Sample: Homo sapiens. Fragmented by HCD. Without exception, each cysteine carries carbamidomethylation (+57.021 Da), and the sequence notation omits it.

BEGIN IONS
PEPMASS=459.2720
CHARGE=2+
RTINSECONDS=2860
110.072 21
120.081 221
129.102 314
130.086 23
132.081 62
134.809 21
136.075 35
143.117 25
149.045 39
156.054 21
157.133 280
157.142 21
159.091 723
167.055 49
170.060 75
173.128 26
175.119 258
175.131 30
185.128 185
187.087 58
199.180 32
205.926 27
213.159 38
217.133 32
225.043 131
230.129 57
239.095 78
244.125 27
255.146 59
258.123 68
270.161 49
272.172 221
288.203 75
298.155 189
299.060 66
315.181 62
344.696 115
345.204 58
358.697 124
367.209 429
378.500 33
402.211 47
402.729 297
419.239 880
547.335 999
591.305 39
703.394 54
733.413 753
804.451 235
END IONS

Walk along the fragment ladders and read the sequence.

At charge 2+, a precursor m/z of 459.2720 gives a neutral mass of 916.529 Da.

y fragments, read from the C-terminus, starting with one water and one proton (19.018):
y1 175.119: +156.101 = R
y2 272.172: +97.053 = P
y3 419.239: +147.067 = F
y4 547.335: +128.096 = K
y5 733.413: +186.078 = W
y6 804.451: +71.038 = A
The last y ion falls 113.09 short of MH+, which corresponds to L/I

Sequence matched: LAWKFPR (theoretical mass 916.528 Da). These steps cannot tell L from I.

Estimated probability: 99%
Matched peaks:
mz,ion
120.081,imm. F
157.133,a2
159.091,imm. W
175.119,y1
185.128,b2
230.129,int(AW-CO)
255.146,y2-NH3
258.123,int(AW)
272.172,y2
315.181,int(WK)
358.697,y5-NH3(2+)
367.209,y5(2+)
402.211,y3-NH3
402.729,y6(2+)
419.239,y3
547.335,y4
733.413,y5
804.451,y6